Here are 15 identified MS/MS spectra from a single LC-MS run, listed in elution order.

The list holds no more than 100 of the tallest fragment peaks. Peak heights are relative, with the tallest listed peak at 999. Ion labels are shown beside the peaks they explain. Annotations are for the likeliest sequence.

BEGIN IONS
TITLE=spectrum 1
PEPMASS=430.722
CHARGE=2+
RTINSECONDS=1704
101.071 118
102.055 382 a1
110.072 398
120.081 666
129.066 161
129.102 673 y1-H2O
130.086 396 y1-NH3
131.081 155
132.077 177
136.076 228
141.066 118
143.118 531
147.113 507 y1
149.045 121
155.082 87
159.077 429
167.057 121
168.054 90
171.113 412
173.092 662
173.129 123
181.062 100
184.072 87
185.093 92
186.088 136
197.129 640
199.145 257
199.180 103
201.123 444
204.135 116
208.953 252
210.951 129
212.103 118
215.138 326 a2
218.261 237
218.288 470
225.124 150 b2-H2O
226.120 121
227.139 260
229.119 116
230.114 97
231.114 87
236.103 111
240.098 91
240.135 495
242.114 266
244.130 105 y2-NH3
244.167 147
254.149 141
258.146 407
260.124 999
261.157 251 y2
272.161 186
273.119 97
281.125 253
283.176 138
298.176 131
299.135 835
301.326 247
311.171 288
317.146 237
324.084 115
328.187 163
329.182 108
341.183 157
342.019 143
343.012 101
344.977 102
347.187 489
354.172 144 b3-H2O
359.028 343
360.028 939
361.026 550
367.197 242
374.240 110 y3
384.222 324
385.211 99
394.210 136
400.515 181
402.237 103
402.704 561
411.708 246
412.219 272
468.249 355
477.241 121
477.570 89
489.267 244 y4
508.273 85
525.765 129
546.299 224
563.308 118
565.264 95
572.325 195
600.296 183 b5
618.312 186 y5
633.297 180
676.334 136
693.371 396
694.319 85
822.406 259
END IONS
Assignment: ELEDLNK, probability 90%
Chemical formula: C36H61N9O15
Share of listed intensity explained: 15%
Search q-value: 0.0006
Stretches of unproven order: E1-L2

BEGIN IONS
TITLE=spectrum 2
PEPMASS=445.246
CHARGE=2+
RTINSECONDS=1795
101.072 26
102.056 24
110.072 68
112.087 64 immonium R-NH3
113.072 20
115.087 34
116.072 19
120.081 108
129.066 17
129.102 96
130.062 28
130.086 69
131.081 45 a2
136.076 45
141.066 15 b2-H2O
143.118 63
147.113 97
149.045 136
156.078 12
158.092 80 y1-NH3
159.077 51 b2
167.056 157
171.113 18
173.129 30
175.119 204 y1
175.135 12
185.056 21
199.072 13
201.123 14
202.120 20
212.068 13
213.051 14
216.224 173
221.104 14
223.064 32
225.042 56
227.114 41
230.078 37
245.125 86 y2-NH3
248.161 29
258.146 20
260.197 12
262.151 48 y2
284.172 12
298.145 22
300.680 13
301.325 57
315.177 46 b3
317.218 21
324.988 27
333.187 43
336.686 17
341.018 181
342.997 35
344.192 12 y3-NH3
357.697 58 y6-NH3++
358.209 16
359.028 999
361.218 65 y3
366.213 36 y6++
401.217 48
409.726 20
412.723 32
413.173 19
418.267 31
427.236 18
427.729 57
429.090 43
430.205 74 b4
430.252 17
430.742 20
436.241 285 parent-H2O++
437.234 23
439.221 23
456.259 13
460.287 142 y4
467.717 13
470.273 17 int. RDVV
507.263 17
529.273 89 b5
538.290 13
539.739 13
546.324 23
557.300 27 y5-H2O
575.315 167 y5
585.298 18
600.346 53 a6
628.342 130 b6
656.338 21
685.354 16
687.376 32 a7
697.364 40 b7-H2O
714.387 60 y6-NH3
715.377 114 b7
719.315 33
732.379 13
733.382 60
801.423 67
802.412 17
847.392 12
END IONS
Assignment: SARDVVSR, probability 99%
Chemical formula: C35H64N14O13
Share of listed intensity explained: 35%
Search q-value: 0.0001
From protein: HEAT repeat-containing protein 5B (Heatr5b, Q8C547)
Stretches of unproven order: S1-A2

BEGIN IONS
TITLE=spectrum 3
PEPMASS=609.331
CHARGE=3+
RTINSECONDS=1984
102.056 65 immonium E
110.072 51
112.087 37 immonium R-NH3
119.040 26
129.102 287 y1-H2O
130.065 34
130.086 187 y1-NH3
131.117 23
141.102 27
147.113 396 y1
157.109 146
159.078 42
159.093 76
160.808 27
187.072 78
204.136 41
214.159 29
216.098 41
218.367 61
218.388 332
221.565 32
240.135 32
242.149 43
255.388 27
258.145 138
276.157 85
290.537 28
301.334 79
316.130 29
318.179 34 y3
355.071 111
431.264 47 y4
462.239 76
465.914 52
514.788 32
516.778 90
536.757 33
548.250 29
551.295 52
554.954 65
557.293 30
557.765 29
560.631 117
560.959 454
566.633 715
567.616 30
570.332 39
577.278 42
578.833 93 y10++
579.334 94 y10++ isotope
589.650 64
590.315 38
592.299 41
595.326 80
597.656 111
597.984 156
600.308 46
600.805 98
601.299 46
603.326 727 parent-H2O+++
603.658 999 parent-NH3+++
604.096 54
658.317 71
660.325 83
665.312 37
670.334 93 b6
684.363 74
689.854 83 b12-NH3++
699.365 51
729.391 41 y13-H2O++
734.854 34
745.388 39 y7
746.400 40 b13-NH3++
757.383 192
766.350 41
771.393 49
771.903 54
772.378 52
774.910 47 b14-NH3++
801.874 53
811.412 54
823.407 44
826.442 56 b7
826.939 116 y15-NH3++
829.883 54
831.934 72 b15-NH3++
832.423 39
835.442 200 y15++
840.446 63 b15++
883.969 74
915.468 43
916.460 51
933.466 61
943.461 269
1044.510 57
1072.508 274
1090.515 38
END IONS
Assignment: RPPGFDRVRNAEIGNK, probability 90%
Chemical formula: C78H128N28O23
Share of listed intensity explained: 38%
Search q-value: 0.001
From protein: Dolichyl-diphosphooligosaccharide--protein glycosyltransferase subunit STT3A (Stt3a, P46978)
Stretches of unproven order: P2-D6, V8-R9, N10-E12, G14-N15

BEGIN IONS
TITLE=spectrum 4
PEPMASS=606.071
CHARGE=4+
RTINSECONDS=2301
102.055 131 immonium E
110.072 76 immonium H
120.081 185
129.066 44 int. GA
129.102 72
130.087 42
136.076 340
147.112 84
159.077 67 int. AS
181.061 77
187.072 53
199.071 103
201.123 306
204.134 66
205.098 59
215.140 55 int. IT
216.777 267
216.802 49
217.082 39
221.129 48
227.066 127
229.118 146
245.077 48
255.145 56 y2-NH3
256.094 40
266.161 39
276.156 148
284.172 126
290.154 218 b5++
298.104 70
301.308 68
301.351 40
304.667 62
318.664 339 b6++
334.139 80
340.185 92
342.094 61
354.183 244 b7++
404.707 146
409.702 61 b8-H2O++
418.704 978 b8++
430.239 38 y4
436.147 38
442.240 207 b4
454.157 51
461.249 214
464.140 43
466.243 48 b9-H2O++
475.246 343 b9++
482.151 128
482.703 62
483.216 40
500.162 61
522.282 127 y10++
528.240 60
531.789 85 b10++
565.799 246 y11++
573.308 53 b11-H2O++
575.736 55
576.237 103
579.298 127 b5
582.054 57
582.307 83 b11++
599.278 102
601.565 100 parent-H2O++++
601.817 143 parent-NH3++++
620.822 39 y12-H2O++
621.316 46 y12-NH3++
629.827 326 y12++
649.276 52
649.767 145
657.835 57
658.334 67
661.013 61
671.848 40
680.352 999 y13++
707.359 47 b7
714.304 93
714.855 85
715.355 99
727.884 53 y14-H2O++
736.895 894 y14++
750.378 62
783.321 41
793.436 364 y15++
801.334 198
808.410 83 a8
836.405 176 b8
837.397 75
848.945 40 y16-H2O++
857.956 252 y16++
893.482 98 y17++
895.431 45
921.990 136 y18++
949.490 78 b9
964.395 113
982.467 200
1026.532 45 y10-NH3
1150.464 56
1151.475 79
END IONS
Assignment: ARVDHGAEIITQSPSRSSVASPR, probability 99%
Chemical formula: C100H169N35O35
Share of listed intensity explained: 57%
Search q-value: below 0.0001
From protein: Microtubule-associated protein 2 (Map2, P20357)
Stretches of unproven order: A1-D4, P14-V19, A20-R23

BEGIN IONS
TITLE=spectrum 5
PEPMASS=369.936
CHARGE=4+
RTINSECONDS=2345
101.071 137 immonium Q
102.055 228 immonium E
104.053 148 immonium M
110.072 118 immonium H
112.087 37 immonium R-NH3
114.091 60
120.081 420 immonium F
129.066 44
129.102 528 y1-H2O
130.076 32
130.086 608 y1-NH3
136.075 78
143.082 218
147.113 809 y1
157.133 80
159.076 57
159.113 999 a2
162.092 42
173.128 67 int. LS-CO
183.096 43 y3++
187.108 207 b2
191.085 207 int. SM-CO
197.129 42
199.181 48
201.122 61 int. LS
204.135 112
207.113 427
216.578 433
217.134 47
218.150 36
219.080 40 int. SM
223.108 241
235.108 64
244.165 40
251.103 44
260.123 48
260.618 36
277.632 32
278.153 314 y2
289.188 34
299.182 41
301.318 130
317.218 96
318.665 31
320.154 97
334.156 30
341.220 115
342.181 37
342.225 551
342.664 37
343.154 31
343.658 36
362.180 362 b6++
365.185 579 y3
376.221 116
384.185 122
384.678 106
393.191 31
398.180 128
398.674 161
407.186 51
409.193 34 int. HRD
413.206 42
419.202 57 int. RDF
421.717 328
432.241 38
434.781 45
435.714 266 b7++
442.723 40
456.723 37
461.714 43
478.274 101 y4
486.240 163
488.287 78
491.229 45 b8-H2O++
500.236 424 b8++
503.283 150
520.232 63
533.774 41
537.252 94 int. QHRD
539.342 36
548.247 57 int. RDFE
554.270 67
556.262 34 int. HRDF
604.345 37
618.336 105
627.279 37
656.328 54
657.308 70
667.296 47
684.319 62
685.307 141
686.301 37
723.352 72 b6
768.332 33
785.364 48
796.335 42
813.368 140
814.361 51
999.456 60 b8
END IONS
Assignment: SVQHRDFELSMK, probability 99%
Chemical formula: C63H101N19O20S
Share of listed intensity explained: 53%
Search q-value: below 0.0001
From protein: Inactive phospholipase C-like protein 1 (Plcl1, Q3USB7)
Stretches of unproven order: S1-V2, Q3-D6

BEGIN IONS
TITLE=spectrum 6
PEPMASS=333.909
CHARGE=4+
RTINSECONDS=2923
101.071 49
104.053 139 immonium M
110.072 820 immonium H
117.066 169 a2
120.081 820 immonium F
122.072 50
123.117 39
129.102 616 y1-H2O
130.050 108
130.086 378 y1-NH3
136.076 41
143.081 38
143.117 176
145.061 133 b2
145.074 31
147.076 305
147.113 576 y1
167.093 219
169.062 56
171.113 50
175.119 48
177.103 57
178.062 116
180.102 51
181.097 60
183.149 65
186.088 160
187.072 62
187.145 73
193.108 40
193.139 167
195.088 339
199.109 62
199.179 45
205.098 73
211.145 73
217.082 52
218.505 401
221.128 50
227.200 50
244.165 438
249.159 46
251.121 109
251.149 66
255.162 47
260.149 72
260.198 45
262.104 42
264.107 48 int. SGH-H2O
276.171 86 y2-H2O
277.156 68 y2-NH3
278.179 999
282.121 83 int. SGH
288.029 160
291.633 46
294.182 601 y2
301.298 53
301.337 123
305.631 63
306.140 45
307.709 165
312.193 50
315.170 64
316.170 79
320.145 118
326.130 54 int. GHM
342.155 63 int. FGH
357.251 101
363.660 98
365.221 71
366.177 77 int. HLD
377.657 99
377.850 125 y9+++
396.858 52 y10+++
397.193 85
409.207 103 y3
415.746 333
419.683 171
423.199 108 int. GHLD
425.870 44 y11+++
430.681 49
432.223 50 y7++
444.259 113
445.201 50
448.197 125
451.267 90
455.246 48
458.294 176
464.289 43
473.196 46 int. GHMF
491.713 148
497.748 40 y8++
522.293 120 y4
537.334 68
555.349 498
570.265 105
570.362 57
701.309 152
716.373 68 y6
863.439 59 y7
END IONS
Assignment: GSGHMFGHLDFK, probability 99%
Chemical formula: C60H85N17O16S
Share of listed intensity explained: 39%
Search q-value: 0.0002
From protein: Ras-specific guanine nucleotide-releasing factor 2 (Rasgrf2, P70392)
Stretches of unproven order: G7-H8

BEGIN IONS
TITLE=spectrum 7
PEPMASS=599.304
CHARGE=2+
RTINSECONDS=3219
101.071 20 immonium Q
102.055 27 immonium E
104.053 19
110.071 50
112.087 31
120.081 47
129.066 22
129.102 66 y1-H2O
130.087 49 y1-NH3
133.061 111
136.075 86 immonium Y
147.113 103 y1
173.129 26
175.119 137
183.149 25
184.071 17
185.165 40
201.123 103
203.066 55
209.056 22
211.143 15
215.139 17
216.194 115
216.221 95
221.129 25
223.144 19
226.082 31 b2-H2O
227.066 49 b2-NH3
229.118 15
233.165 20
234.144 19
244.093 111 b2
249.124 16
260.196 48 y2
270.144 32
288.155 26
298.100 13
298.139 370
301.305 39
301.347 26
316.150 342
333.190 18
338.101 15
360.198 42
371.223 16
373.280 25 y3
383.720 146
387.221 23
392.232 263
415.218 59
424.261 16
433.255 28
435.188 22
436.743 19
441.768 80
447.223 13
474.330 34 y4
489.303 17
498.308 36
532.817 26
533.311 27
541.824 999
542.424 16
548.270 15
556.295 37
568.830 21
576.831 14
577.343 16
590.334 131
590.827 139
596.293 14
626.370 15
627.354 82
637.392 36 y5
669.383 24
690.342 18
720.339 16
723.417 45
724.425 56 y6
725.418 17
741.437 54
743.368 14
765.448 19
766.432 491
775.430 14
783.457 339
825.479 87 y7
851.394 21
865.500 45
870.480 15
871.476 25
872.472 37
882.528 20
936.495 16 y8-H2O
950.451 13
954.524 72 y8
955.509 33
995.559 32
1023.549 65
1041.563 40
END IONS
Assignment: DQETSYTIIK, probability 90%
Chemical formula: C52H84N12O20
Share of listed intensity explained: 14%
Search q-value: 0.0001
Stretches of unproven order: D1-Q2

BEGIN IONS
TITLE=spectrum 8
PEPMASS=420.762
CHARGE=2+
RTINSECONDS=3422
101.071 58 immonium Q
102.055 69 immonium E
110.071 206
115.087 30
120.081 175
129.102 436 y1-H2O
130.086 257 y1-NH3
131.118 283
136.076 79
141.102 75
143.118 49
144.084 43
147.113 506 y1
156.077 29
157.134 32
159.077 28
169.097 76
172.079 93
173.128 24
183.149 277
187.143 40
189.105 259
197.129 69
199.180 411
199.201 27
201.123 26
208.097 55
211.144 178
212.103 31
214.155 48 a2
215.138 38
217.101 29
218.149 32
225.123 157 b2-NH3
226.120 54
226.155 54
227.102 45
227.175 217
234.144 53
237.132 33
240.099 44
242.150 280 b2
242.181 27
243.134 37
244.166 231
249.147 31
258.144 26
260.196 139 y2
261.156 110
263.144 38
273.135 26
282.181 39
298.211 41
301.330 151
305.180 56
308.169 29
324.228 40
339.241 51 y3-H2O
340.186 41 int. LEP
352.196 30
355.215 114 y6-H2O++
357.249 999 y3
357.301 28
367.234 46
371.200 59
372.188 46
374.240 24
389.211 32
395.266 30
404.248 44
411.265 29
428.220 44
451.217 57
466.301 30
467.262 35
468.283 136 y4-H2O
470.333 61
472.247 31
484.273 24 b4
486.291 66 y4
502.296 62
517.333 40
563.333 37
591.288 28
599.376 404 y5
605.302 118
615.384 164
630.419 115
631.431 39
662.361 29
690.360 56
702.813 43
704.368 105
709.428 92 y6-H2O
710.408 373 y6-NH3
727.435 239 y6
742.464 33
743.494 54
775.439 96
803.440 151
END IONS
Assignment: IQLEPLK, probability 95%
Chemical formula: C39H69N9O11
Share of listed intensity explained: 43%
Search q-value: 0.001
Stretches of unproven order: none

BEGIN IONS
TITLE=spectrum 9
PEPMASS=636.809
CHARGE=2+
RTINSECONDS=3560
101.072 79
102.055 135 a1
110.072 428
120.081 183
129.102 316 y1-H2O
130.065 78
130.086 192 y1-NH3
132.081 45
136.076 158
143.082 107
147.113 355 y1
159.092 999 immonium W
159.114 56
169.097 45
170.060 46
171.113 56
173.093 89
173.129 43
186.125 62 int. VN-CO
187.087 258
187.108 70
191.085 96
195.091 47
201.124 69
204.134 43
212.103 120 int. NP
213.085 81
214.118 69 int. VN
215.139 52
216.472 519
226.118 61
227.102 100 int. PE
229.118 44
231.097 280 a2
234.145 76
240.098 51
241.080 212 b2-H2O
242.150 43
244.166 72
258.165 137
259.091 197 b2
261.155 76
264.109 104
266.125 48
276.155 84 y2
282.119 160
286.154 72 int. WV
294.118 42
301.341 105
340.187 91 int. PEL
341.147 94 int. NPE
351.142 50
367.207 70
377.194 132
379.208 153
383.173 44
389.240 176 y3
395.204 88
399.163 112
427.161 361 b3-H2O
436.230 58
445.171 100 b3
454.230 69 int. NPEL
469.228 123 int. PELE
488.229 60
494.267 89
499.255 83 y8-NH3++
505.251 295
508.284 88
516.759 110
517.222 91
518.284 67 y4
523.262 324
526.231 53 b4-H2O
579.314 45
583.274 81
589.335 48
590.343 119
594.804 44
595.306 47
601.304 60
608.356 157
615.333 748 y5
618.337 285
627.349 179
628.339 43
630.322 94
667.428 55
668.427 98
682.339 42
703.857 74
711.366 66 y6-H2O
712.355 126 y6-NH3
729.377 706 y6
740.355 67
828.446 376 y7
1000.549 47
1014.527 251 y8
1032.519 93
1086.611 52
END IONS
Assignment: EEWVNPELEK, probability 99%
Chemical formula: C57H85N13O20
Share of listed intensity explained: 48%
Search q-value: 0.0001
From protein: Rab11 family-interacting protein 5 (Rab11fip5, Q6ZQ33)
Stretches of unproven order: none

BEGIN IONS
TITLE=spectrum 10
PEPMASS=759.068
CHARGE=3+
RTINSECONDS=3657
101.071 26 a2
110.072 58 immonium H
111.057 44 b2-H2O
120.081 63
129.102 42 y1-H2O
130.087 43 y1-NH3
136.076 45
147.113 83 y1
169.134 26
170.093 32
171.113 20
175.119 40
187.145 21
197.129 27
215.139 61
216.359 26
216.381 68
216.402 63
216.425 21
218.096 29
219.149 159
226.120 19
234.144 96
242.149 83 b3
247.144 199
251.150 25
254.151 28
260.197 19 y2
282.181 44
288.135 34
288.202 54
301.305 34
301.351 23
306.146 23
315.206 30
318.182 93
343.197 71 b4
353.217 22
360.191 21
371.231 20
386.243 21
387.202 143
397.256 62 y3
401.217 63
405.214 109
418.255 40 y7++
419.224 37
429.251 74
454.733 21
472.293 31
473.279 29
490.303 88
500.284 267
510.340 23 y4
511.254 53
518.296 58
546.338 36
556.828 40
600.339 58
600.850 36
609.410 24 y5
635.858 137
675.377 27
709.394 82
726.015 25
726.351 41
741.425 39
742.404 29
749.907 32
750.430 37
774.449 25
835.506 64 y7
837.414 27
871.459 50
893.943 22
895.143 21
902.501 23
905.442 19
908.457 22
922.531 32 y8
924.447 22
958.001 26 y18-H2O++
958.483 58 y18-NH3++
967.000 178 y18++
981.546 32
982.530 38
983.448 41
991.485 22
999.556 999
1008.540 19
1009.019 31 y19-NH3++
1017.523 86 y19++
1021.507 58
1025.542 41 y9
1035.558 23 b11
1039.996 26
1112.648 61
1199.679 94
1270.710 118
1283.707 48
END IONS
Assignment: GAITPPRSSPANTCSPEVIHLK, probability 99%
Chemical formula: C98H163N29O31S
Share of listed intensity explained: 19%
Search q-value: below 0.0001
From protein: Diacylglycerol kinase beta (Dgkb, Q6NS52)
Stretches of unproven order: G1-I3, P5-A11, N12-T13, P16-E17
Looks chimeric with: VFASLPQVERGVSK (2+, m/z 758.93): y2 234.144, b2 247.144, b3 318.182, b4 405.214, b5 518.296, y5 546.338, y6 675.377, y7 774.449, y8 902.501, y9 999.556, y10 1112.648, y11 1199.679, y12 1270.710, b12 1283.707

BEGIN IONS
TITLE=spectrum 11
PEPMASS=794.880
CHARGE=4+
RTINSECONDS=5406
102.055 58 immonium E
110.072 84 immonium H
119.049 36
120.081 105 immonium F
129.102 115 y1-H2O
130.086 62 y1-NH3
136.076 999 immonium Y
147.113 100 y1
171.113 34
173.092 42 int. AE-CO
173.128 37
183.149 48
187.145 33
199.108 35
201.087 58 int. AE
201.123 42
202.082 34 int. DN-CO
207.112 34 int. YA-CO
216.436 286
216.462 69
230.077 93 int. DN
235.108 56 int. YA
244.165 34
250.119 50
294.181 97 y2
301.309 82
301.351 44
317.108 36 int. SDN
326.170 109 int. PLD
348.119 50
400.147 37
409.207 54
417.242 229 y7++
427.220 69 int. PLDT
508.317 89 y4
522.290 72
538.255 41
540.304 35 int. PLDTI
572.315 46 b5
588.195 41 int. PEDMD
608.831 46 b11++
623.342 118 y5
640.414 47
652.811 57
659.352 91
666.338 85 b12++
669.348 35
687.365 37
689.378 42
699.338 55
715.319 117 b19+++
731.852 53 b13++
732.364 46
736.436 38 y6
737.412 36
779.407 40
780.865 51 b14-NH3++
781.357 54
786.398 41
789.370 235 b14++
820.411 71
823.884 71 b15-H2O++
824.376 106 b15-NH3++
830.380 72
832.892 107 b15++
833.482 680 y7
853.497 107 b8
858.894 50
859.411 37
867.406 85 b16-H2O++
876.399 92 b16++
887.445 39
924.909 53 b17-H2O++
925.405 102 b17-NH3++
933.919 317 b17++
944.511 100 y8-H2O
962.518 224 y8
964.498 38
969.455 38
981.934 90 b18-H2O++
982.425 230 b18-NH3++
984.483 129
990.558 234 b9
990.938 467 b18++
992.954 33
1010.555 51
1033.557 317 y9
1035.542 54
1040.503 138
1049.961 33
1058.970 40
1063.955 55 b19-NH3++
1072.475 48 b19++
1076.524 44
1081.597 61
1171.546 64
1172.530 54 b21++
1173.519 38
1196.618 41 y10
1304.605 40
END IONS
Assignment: QTSRVPLAHPEDMDSSDNYAEPLDTIFK, probability 98%
Chemical formula: C137H210N36O49S
Share of listed intensity explained: 72%
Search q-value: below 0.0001
From protein: Rho GTPase-activating protein 5 (Arhgap5, B9EKC3)
Stretches of unproven order: Q1-V5, P6-A8, P10-E11, T25-I26

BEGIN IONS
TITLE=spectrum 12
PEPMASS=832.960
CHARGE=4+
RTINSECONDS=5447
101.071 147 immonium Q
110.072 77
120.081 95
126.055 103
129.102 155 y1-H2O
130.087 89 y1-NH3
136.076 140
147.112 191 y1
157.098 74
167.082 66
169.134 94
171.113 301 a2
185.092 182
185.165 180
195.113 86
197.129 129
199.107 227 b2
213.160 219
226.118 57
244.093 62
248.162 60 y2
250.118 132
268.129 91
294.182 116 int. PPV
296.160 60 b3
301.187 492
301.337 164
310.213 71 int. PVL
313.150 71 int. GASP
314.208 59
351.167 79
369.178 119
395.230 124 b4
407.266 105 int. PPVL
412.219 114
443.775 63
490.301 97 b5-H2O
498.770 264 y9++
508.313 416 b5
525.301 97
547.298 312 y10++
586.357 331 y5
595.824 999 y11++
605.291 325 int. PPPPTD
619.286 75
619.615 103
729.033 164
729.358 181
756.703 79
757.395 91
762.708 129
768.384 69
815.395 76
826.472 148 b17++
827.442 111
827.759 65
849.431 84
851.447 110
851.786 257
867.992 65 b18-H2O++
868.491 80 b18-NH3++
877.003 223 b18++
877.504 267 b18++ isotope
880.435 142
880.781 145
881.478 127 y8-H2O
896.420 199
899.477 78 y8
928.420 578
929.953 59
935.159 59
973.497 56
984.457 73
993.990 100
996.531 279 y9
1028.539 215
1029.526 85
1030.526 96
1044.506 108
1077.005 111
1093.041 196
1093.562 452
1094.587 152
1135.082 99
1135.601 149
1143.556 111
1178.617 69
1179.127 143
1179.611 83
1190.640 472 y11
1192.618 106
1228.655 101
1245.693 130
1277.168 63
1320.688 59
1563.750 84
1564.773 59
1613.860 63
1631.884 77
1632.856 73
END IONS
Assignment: TPPVLPAPLTPRGASPVTPSTTPPPPTDPQLTK, probability 90%
Chemical formula: C151H246N38O46
Share of listed intensity explained: 41%
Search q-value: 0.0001
From protein: Centrosomal protein of 170 kDa protein B (Cep170b, Q80U49)
Stretches of unproven order: T1-P2, P6-V17, P19-T22, P26-D28, P29-L31

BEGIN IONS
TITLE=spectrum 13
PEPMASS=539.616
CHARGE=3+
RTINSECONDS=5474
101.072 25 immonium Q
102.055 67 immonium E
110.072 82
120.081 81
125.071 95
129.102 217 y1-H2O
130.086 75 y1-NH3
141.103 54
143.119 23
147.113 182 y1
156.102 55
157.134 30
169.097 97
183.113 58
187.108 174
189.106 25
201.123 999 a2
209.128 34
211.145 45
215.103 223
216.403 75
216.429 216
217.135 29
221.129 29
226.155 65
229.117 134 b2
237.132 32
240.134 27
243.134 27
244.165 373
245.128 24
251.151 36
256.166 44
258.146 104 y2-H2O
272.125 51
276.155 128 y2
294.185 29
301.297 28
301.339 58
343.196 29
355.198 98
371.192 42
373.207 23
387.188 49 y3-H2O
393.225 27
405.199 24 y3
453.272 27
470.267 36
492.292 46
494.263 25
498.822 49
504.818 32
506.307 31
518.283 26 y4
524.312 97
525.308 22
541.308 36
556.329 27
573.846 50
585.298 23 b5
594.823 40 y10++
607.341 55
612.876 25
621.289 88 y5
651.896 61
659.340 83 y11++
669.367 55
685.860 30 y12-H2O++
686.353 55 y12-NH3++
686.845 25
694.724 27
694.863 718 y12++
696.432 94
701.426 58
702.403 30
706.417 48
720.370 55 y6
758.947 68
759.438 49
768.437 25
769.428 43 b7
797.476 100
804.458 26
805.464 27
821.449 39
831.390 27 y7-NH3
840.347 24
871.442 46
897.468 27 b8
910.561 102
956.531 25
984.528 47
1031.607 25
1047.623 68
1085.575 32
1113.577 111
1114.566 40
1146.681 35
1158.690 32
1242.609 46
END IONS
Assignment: DIAERIAQVCLEEK, probability 99%
Chemical formula: C68H117N19O24S
Share of listed intensity explained: 42%
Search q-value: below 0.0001
From protein: Protein furry homolog (Fry, E9Q8I9)
Stretches of unproven order: D1-I2, I6-A7
Looks chimeric with: VDVGVVHLTPLIEPK (3+, m/z 539.32): b2 215.103, y2 244.165, b4 371.192, y3 373.207, y6 696.432, y7 797.476, y8 910.561, y9 1047.623, y10 1146.681

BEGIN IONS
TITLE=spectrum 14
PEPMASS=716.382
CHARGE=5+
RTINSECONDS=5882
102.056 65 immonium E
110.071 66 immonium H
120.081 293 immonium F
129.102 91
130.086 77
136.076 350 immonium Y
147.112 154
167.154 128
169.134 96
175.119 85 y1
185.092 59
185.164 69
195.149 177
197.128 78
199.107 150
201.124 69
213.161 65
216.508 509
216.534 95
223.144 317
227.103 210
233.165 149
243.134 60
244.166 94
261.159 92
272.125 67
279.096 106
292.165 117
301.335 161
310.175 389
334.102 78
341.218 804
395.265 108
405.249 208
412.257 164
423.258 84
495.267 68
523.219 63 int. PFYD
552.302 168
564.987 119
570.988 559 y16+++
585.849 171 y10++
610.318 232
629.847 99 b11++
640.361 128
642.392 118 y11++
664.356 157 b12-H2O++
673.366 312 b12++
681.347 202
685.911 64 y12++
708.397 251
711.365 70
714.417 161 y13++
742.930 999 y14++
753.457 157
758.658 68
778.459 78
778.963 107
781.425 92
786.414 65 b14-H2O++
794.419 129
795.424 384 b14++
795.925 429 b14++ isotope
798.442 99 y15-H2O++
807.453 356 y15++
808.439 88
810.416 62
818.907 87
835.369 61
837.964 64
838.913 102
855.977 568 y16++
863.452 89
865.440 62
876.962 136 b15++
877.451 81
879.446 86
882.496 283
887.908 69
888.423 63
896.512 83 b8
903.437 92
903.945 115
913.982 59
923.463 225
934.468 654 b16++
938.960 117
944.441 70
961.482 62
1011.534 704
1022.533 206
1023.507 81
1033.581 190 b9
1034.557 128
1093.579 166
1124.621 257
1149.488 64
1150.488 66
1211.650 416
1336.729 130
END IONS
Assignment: IRPLTSLDHPQSPFYDPEGGSITQVARVVIER, probability 90%
Chemical formula: C159H253N45O49
Share of listed intensity explained: 37%
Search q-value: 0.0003
Stretches of unproven order: I1-D8, P10-Q11, P13-F14, T23-E31

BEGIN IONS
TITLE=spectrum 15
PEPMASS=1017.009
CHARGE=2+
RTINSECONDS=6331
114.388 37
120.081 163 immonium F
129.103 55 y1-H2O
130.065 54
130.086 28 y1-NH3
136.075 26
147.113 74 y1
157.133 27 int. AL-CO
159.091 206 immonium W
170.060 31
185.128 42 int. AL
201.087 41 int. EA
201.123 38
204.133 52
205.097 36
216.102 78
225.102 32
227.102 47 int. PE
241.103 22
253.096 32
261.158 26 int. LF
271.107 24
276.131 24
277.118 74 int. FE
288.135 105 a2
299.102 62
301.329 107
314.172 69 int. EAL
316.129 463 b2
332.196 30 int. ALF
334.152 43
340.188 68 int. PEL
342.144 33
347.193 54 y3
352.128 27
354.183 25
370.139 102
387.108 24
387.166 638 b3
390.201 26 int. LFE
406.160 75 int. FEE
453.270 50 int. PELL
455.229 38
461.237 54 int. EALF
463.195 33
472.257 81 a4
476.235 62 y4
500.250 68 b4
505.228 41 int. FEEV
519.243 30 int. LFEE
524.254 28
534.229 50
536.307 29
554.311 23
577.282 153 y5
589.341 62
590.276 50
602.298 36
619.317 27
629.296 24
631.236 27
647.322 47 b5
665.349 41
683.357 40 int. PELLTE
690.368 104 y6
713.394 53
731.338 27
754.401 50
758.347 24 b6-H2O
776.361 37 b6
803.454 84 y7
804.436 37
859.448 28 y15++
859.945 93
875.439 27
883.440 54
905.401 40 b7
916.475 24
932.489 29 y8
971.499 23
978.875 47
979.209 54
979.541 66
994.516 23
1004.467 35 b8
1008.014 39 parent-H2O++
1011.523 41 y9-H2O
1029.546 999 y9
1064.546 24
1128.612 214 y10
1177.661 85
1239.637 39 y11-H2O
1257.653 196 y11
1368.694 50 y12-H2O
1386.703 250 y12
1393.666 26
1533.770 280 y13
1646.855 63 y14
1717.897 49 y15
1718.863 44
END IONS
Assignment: WEALFEEVPELLTEAEK, probability 99%
Chemical formula: C94H141N19O31
Share of listed intensity explained: 72%
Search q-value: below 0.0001
From protein: Bifunctional purine biosynthesis protein ATIC (Atic, Q9CWJ9)
Stretches of unproven order: W1-E2, A15-E16

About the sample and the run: The sample material stems from Mus musculus. Brain regions lysed in SDS; MED FASP digestion with LysC then trypsin without cysteine alkylation; LC-MS/MS on Q Exactive HF; MaxQuant analysis with total protein approach quantification. Conditions of this sample: strain: C57BL/10J; extract: SDS lysate, MED FASP LysC and trypsin digest. Protease: trypsin. Instrument: Q Exactive HF; fragmentation: HCD.